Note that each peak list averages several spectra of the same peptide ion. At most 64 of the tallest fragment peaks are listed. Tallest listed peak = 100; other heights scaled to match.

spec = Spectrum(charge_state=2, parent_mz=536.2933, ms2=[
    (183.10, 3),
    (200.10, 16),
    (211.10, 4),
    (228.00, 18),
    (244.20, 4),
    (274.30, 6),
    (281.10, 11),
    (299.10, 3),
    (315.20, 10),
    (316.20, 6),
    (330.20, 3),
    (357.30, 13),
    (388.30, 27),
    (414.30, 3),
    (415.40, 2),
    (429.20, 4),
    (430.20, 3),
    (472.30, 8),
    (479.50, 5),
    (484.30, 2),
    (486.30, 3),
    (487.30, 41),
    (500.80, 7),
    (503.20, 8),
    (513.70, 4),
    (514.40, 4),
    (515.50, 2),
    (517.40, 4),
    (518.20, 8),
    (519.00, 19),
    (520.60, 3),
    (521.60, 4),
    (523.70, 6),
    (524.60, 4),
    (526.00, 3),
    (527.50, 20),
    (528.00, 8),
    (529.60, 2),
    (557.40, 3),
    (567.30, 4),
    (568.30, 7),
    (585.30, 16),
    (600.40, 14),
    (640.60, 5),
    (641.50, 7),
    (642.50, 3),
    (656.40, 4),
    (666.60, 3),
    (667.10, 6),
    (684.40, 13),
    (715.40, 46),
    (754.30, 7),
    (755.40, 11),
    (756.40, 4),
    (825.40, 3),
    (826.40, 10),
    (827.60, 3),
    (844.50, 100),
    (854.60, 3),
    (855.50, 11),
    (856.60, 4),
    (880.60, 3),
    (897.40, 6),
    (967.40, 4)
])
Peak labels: y2 +VR at 274.30 | y3 +N at 388.30 | y4 +V at 487.30 | y4^2 at 244.20 | y5 +I at 600.40 | y6 +D at 715.40 | y7 +E at 844.50 | b3 +NLE at 357.30 | b4 +D at 472.30 | b5 +I at 585.30 | b6 +V at 684.40 | b8 +NV at 897.40 | y7-H2O at 826.40 | b2-NH3 at 211.10 | b5-H2O at 567.30 | b5-NH3 at 568.30 | a2 at 200.10 | a6 at 656.40 | p-H2O^2 at 527.50 | y7-H2O+i at 827.60
Candidate peptides:
1. NLEDIVNVR (99%)
Molecular formula: C45H78N14O16 | Theoretical neutral mass: 1070.5720 Da | Share of listed intensity explained: 61% | Bond coverage: 7 of 8 | Protein match: Heat shock protein 78, mitochondrial (hsp78, O74402) | Position in protein: 704-712 | Species: Schizosaccharomyces pombe | Stretches of unproven order: N1-L2

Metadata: Taxon: Schizosaccharomyces pombe. Note that fragmentation was by CID. Low-resolution MS/MS; allow 0.5 m/z on fragment masses.